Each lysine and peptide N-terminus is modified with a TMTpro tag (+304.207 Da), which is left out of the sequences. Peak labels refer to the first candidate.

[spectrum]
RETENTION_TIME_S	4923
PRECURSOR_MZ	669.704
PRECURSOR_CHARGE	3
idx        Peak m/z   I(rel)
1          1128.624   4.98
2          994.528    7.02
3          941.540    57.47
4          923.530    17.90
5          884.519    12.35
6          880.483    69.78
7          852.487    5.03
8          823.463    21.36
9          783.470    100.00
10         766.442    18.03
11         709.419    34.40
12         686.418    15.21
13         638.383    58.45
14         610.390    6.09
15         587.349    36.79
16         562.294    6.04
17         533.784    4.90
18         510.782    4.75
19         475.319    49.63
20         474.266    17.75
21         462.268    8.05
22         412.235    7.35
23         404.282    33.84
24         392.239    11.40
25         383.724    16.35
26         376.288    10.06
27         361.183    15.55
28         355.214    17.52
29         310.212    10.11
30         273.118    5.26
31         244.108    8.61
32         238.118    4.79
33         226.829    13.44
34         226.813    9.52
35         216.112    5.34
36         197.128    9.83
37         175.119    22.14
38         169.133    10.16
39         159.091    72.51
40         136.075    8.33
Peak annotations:
136.075 imm. Y
159.091 imm. W
169.133 internal-PV-CO
175.119 y1
197.128 internal-PV
216.112 internal-GW-CO
244.108 internal-GW
273.118 y2-NH3
310.212 internal-PVL
361.183 y3
376.288 a1
383.724 y7-NH3^2
392.239 y7^2
404.282 b1
462.268 y9-H2O^2
474.266 y4
475.319 b2
587.349 y5
610.390 a3
638.383 b3
686.418 y6
709.419 b4
766.442 b5
783.470 y7
823.463 b6
852.487 a7
880.483 b7
884.519 y8
923.530 y9-H2O
941.540 y9
Potential peptides:
#1 VAYAGGGWGTPVLLADR - very high, 99%
Modified residues: only the fixed ones
Bond coverage: 15 of 16
From protein: Prepilin-type N-terminal cleavage/methylation domain-containing protein (Bd2210, Q6ML13)
Protein positions: 281-297

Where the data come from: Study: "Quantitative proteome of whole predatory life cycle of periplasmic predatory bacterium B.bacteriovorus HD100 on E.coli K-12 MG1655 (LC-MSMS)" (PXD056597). The sample was sourced from Bdellovibrio bacteriovorus HD100. The sample: strain: HD100 and K-12 MG1655; material: cell pellet; genotype: wild type; medium: Ca/HEPES buffer. Digestion protease: trypsin. The instrument used was Orbitrap Fusion Lumos.